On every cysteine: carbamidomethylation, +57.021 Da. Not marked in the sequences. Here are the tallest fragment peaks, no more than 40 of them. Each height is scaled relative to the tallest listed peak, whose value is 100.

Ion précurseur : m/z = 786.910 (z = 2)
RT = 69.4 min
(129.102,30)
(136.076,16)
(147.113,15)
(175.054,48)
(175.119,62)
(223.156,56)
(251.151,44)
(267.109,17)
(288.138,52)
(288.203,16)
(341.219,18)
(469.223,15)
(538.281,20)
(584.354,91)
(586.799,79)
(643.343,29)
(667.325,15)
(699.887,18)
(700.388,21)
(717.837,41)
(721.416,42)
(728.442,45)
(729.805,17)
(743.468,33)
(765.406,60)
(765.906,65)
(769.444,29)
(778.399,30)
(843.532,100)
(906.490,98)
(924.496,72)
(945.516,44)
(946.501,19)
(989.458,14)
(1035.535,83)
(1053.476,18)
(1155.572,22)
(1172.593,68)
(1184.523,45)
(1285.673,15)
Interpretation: [Carbamyl]-MLLHEGQHPAQLR [very high]
PTMs: carbamylation on the N-terminus
Molecular formula: C67H109N23O19S
Calculated monoisotopic mass: 1571.7991 Da
Intensity explained: 58%
Backbone bonds with an ion: 9 of 12
Source protein: Pyrroline-5-carboxylate reductase 3 (PYCR3, Q53H96)
Protein's organism: Homo sapiens
Observed mass: 1571.805 Da
Stretches of unproven order: G6-Q7, P9-Q11
Peak assignments:
b1	175.054
y1	175.119
internal LH-CO	223.156
internal LH	251.151
internal HE	267.109
b2	288.138
y2	288.203
b4	538.281
y5	584.354
y10^2	586.799
y11^2	643.343
b5	667.325
y12^2	699.887
y12^2 iso1	700.388
y6	721.416
prec-NH3^2	778.399
y8	906.490
b8	989.458
y9	1035.535
y10-NH3	1155.572
y10	1172.593
y11	1285.673

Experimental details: The biological source of the sample is Homo sapiens. Experimental condition: run type: fraction series; strain: HEK293; material: cells; dose: 250 µg peptide; fraction: 05. Proteolysis was carried out with trypsin. Fragmentation | HCD.